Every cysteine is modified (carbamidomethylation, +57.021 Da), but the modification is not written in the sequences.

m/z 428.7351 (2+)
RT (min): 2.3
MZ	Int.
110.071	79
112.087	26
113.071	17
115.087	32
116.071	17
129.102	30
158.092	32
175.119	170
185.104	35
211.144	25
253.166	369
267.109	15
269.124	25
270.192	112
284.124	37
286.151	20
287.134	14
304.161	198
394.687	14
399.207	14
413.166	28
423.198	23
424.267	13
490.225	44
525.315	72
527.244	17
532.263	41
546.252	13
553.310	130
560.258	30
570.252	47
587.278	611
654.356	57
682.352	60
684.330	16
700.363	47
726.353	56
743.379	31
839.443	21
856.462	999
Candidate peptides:
1. LRPGEER (0.99)
Monoisotopic mass: 855.4563 Da
Error: -0.7 ppm
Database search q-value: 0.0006
Measured neutral mass: 855.456 Da
Order not shown by the fragments: none
Identified fragments: 175.119 is y1, 304.161 is y2, 490.225 is y4, 587.278 is y5, 743.379 is y6, 270.192 is b2, 424.267 is b4, 553.310 is b5, 682.352 is b6, 158.092 is y1-NH3, 286.151 is y2-H2O, 287.134 is y2-NH3, 570.252 is y5-NH3, 726.353 is y6-NH3, 253.166 is b2-NH3, 525.315 is a5, 654.356 is a6, 856.462 is precursor, 284.124 is internal PGE, 413.166 is internal PGEE, 112.087 is imm(R-NH3)

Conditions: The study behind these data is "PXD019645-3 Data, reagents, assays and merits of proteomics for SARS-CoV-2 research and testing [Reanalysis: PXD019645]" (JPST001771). Digestion was done with trypsin. Which instrument? Orbitrap Fusion Lumos.